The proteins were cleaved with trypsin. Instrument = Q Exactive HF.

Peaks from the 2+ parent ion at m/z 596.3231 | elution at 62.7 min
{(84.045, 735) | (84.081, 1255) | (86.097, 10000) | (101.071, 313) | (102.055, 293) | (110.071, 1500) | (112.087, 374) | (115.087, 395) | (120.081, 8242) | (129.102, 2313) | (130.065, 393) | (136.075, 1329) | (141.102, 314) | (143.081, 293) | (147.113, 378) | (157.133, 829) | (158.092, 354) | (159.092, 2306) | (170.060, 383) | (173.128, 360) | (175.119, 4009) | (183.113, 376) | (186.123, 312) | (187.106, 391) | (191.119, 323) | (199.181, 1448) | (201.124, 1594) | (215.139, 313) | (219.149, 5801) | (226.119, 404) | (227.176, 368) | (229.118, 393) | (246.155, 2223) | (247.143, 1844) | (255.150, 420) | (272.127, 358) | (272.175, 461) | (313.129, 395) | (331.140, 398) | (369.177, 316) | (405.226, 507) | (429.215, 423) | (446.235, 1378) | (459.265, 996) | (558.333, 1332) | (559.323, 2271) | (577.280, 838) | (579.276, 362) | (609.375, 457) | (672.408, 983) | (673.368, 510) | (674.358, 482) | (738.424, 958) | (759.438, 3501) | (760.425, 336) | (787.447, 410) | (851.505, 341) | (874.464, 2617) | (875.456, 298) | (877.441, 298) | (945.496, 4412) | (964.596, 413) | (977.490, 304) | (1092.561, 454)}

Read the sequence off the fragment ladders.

The precursor m/z of 596.3231 at charge 2+ translates to a neutral mass of 1190.632 Da.

From the C-terminus, the y series, with water plus one proton (19.018) as its origin:
y1 175.119: +156.101 = R
y2 246.155: +71.036 = A
y4 446.235: +200.080 = possibly A + E (order not shown)
y5 559.323: +113.088 = L/I
y6 672.408: +113.085 = L/I
y7 759.438: +87.030 = S
y8 874.464: +115.026 = D
y9 945.496: +71.032 = A
y10 1092.561: +147.065 = F
Delta mass, final y ion to intact peptide (MH+): 99.08 = V

These singly charged ions give only part of the sequence: VFADSLL{200.080}AR. Each L may be isoleucine.

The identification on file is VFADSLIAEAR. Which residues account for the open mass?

AE accounts for the 200.080 gap (calc. 200.080).
The peptide's calculated mass is 1190.630 Da.

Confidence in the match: 99%
Assignments: 84.045 (immonium E-H2O), 86.097 (immonium L/I), 102.055 (immonium E), 112.087 (immonium R-NH3), 120.081 (immonium F), 158.092 (y1-NH3), 173.128 (int. SL-CO), 175.119 (y1), 183.113 (int. SL-H2O), 199.181 (int. LI-CO), 201.124 (int. SL), 219.149 (a2), 227.176 (int. LI), 246.155 (y2), 247.143 (b2), 429.215 (y4-NH3), 446.235 (y4), 559.323 (y5), 672.408 (y6), 759.438 (y7), 874.464 (y8), 945.496 (y9), 1092.561 (y10)